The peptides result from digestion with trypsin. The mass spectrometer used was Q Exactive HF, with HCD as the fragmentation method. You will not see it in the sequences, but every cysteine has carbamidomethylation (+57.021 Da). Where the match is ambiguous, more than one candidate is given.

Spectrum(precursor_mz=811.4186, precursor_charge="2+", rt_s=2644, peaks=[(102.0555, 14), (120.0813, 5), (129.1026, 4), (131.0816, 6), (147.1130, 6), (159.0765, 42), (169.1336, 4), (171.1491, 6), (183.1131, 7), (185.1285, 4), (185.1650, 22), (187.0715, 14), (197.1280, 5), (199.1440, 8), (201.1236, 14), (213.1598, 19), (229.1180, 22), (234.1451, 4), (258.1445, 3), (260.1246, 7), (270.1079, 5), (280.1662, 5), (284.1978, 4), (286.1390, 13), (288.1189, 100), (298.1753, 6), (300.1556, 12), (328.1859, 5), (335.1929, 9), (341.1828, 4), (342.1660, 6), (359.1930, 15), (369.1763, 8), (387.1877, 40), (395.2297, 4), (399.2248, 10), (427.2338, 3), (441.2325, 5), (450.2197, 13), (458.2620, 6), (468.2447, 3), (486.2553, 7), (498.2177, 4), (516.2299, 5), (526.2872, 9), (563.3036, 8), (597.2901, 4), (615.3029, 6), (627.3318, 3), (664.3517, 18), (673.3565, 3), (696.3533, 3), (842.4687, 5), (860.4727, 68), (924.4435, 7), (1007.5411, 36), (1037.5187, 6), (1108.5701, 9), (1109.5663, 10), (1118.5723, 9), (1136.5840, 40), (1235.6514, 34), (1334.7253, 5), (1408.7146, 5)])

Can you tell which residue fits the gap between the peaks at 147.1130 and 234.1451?
The separation is 87.0321, consistent with serine (S) at residue mass 87.0320.

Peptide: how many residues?
The peptide has 15 residues.

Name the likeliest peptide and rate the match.
TGEVVEFPVTLDTSK, 99%

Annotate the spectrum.
102.06 (immonium E), 120.08 (immonium F), 129.10 (y1-H2O), 131.08 (a2), 147.11 (y1), 159.08 (b2), 169.13 (int PV-CO), 171.15 (int VV-CO), 183.11 (int VT-H2O), 187.07 (int GE), 197.13 (int PV), 199.14 (int VV), 201.12 (int VT), 229.12 (int EV), 234.15 (y2), 260.12 (a3), 270.11 (b3-H2O), 280.17 (int PVT-H2O), 286.14 (int GEV), 288.12 (b3), 298.18 (int PVT), 328.19 (int EVV), 335.19 (y3), 359.19 (a4), 369.18 (b4-H2O), 387.19 (b4), 450.22 (y4), 458.26 (a5), 468.24 (b5-H2O), 486.26 (b5), 526.29 (int PVTLD), 563.30 (y5), 597.29 (b6-H2O), 615.30 (b6), 627.33 (int PVTLDT), 664.35 (y6), 842.47 (y8-H2O), 860.47 (y8), 1007.54 (y9), 1118.57 (y10-H2O), 1136.58 (y10), 1235.65 (y11), 1334.73 (y12)
Further peaks fit a co-eluting peptide: VLADIALNNATEFTK (2+, m/z 810.44): 213.16 (b2), 284.20 (b3), 395.23 (y3), 399.22 (b4), 696.35 (y6), 924.44 (y8), 1108.57 (y10)